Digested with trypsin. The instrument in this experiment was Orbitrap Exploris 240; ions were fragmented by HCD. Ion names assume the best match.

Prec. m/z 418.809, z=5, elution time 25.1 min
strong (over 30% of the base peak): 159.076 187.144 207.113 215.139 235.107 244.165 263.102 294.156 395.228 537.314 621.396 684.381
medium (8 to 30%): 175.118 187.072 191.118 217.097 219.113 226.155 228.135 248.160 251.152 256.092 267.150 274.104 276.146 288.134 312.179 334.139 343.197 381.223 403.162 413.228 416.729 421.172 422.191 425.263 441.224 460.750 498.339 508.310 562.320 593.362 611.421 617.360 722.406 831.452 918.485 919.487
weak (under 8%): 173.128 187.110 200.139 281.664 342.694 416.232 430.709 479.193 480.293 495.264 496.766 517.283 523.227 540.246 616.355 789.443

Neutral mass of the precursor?
The value is 2089.009 Da, the product of (m/z − 1.00728) and 5.

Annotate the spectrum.
235.107  a2
263.102  b2
395.228  y6^2
175.118  y1
562.320  y4
425.263  y3
460.750  y7^2
422.191  b7^2
312.179  y2
281.664  y4^2
789.443  y6

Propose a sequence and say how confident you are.
FDMIHQAQQAMNLHLHR
Estimated confidence: 0.99

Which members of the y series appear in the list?
y1, y2, y3, y4, y6 and y7.